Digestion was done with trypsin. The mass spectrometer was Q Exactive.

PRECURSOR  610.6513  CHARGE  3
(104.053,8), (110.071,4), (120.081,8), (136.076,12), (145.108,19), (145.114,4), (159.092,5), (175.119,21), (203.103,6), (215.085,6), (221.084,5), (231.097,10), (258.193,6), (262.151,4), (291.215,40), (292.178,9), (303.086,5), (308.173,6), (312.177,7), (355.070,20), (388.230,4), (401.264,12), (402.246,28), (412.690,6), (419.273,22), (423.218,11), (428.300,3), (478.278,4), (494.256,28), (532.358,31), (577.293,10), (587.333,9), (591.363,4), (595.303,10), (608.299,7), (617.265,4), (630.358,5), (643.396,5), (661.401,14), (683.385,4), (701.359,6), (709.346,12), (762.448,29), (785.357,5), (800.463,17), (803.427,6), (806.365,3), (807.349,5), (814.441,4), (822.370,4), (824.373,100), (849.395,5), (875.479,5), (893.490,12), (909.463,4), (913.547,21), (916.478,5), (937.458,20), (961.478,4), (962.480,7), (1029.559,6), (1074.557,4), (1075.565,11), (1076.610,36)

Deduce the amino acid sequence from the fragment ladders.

For precursor m/z 610.6513 and charge 3+: neutral mass 1828.932 Da.

The y ions, taken from the C-terminus, build up from water plus a proton (19.018):
y1 291.215: +272.197 = K(+144.10)
y2 419.273: +128.058 = Q
y3 532.358: +113.085 = L/I
y4 661.401: +129.043 = E
y5 762.448: +101.047 = T
y6 893.490: +131.042 = M
Between the last y ion and the whole peptide (MH+): 936.45 = a stretch that the mass alone does not identify

Here is the b series, read from the N-terminus and starting from a proton (1.007):
b1 292.178: +291.171 = F with the terminal +144.10
b2 423.218: +131.040 = M
b3 494.256: +71.038 = A
b4 595.303: +101.047 = T
b5 709.346: +114.043 = N
b6 824.373: +115.027 = D
b7 937.458: +113.085 = L/I

The peptide comes out as [+144.1021]-FMATNDLMTELQK[+144.1021], calculated mass 1828.931 Da. Caveat: nothing in these steps tells L from I.

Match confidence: 99%
Interpreted peaks: 104.053 = immonium M, 120.081 = immonium F, 145.108 = tag ion, 203.103 = int(TE-CO), 231.097 = int(TE), 291.215 = y1, 292.178 = b1, 401.264 = y2-H2O, 402.246 = y2-NH3, 419.273 = y2, 423.218 = b2, 494.256 = b3, 532.358 = y3, 577.293 = b4-H2O, 595.303 = b4, 643.396 = y4-H2O, 661.401 = y4, 709.346 = b5, 762.448 = y5, 806.365 = b6-H2O, 807.349 = b6-NH3, 824.373 = b6, 875.479 = y6-H2O, 893.490 = y6, 909.463 = a7, 937.458 = b7